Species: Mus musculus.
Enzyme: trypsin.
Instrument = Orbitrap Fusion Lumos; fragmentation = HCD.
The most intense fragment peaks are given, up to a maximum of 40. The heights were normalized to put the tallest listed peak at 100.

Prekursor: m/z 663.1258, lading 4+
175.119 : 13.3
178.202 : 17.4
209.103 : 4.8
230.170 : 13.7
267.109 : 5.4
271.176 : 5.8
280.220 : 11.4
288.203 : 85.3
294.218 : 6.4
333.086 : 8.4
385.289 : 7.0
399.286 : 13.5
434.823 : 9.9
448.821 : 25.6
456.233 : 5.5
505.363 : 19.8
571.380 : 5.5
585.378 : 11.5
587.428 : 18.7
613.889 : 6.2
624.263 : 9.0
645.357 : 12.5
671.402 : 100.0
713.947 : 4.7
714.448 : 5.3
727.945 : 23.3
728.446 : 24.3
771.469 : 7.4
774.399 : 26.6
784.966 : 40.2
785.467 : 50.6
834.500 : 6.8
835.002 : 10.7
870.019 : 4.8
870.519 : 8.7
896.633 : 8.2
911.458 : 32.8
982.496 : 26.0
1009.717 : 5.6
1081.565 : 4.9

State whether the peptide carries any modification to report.
Yes, this peptide carries a TMT 6/10/11-plex tag on the N-terminus, a TMT 6/10/11-plex tag on K1 and carbamidomethylation on C6.

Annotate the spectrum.
175.119 = y1; 288.203 = y2; 645.357 = y5; 774.399 = y6; 911.458 = y7; 456.233 = y7^2+; 982.496 = y8; 1081.565 = y9; 587.428 = b1; 294.218 = b1^2+; 399.286 = b3^2+; 896.633 = b4; 448.821 = b4^2+; 1009.717 = b5; 505.363 = b5^2+; 585.378 = b6^2+; 613.889 = b7^2+; 671.402 = b8^2+; 727.945 = b9^2+; 784.966 = b10^2+; 834.500 = b11^2+; 870.019 = b12^2+; 271.176 = y2-NH3; 209.103 = AH internal; 267.109 = HE internal; 333.086 = C[Carbamidomethyl]GD internal; 230.170 = cleaved tag; 728.446 = b9^2+ iso1; 785.467 = b10^2+ iso1; 835.002 = b11^2+ iso1; 870.519 = b12^2+ iso1

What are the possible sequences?
[TMT6plex]-K[TMT6plex]PLVLC[Carbamidomethyl]GDLNVAHEEIDLR (0.99)

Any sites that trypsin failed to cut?
No missed cleavages.

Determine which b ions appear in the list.
b1, b3, b4, b5, b6, b7, b8, b9, b10, b11 and b12.

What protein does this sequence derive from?
DNA repair nuclease/redox regulator APEX1 (Apex1, P28352), residues 202 to 220.